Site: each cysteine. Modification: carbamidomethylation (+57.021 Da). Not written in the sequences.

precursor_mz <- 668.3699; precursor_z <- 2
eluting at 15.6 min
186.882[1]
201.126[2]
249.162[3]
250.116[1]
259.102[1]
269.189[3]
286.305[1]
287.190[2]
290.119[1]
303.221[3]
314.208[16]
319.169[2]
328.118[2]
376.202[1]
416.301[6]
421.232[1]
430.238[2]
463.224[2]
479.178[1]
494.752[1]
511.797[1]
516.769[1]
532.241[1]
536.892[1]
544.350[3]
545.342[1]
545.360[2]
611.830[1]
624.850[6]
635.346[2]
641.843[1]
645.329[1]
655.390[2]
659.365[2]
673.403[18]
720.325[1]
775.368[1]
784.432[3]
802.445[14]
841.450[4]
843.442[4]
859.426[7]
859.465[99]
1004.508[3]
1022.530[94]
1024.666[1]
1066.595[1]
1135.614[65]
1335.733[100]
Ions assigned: 416.30 = y(3) +LKR, 673.40 = y(5) +EQ, 802.45 = y(6) +E, 859.47 = y(7) +G, 430.24 = y(7)++, 1022.53 = y(8) +Y, 1135.61 = y(9) +L, 624.85 = y(10)++ +L, 201.13 = b(2) +SL, 314.21 = b(3) +L, 655.39 = y(5)-H2O, 784.43 = y(6)-H2O, 841.45 = y(7)-H2O, 421.23 = y(7)-H2O++, 645.33 = b(6)-H2O, 659.37 = parent-H2O++, 1335.73 = parent, 463.22 = int. LYGE, 479.18 = int. YGEE
Peptide: SLLYGEEQLKR
Reliability: 99%
Share of listed intensity explained: 89%
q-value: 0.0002
Source protein: Inner membrane complex sub-compartment protein 1 (PBANKA_1209400, A0A509AMZ3)
Taxon: Plasmodium berghei
Stretches of unproven order: E7-Q8, L9-R11

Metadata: Peptides were produced with trypsin as the protease. Acquisition instrument: timsTOF Pro.